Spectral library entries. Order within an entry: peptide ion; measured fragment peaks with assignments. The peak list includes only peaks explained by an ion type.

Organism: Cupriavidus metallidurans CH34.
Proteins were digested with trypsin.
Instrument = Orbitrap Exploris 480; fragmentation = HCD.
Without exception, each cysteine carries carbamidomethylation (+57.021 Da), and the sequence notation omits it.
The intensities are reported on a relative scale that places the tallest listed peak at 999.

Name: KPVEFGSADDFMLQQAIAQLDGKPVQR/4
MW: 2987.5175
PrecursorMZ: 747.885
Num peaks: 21
242.150 285 internal LQ
245.131 336 internal ML
313.188 213 internal QAI
499.298 999 y4
512.288 325 y9-NH3++
556.315 441 y10++
601.331 219 b5
612.859 256 y11++
648.375 390 y12++
684.419 702 y6
703.900 212 y13-NH3++
712.402 213 y13++
767.925 469 y14-NH3++
799.440 626 y7
912.522 330 y8
1040.577 303 y9
1046.481 737 b10
1111.622 576 y10
1193.538 749 b11
1224.701 264 y11
1324.600 469 b12
ID confidence: 99%

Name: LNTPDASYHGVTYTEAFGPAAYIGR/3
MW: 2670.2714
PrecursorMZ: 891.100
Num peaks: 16
228.135 355 b2
232.140 269 y2
312.154 151 b3-NH3
374.208 147 y7++
508.289 146 y4
650.362 147 y6
671.274 168 internal PDASYH
747.415 806 y7
787.410 729 y8-NH3
804.438 999 y8
808.397 332 y15++
951.511 417 y9
1022.536 327 y10
1151.576 248 y11
1252.624 245 y12
1516.728 216 y14
ID confidence: 99%

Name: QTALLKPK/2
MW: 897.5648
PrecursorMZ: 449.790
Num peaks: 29
101.071 160 a1
129.102 920 y1-H2O
130.086 75 y1-NH3
147.113 209 y1
157.133 57 internal AL-CO
185.128 94 internal AL
202.119 96 a2
212.103 154 b2-H2O
213.087 62 b2-NH3
226.154 261 y2-H2O
230.114 93 b2
242.187 168 internal LK
244.165 999 y2
283.140 132 b3-H2O
286.176 56 internal TAL
298.213 49 internal ALL
299.717 50 y5++
354.250 45 y3-H2O
367.729 55 b7-H2O++
372.260 281 y3
396.224 214 b4-H2O
397.212 127 b4-NH3
440.784 307 parent-H2O++
485.345 260 y4
509.308 142 b5-H2O
598.429 155 y5
637.402 113 b6-H2O
669.465 217 y6
770.505 63 y7
ID confidence: 99%